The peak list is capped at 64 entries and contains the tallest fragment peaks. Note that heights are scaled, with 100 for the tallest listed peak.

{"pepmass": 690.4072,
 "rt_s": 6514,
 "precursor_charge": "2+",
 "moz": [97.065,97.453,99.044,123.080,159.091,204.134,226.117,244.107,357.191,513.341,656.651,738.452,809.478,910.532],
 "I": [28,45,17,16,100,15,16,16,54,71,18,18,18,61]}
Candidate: LGWITAPQPLVGK
Reliability: very strong, 99%
Calculated mass: 1378.7973 Da
Explained intensity: 75%
Cleavages seen: 6 of 12
Protein match: Aminotransferase class I/classII large domain-containing protein (CHLRE_14g608700v5, A0A2K3CX34)
Species: Chlamydomonas reinhardtii
Precursor neutral mass: 1378.800 Da
Matched peaks: 159.091 Imm-W | 204.134 y2+ | 226.117 PQ internal | 244.107 GW internal | 357.191 b3+ | 513.341 y5+ | 738.452 y7+ | 809.478 y8+ | 910.532 y9+

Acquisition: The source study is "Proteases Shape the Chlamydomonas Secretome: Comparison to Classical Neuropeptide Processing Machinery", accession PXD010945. Source species: Chlamydomonas reinhardtii. Sample details: material: soluble secretome of mating gametes; extract: SDS-PAGE gel slice, tryptic digest. Proteolysis was carried out with trypsin. For these measurements the instrument was Orbitrap Fusion.